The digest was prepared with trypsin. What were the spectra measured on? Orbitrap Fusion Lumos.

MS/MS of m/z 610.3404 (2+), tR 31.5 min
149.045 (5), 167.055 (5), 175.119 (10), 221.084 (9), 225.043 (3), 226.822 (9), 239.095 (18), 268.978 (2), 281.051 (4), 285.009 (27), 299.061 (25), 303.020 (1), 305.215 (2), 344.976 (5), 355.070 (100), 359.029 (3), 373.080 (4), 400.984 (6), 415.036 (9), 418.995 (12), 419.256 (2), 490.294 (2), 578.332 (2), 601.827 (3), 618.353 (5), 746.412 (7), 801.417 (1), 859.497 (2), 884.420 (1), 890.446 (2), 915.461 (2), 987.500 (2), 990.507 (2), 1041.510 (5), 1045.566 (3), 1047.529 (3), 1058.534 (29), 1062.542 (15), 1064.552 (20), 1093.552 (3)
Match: [+304.2071]-NAQQIADR
Est. probability: 0.90
Not ruled out: -
Mods: a TMTpro tag on the N-terminus
Elemental formula: C44[13C]7H87N15[15N]2O17
Intensity explained: 10%
Measured neutral mass: 1218.666 Da
Order not shown by the fragments: A6-D7
Identified fragments:
mz,ion
175.119,y1
801.417,y7
419.256,b1
490.294,b2
618.353,b3
746.412,b4
859.497,b5
1045.566,b7
601.827,precursor-17^2
305.215,whole tag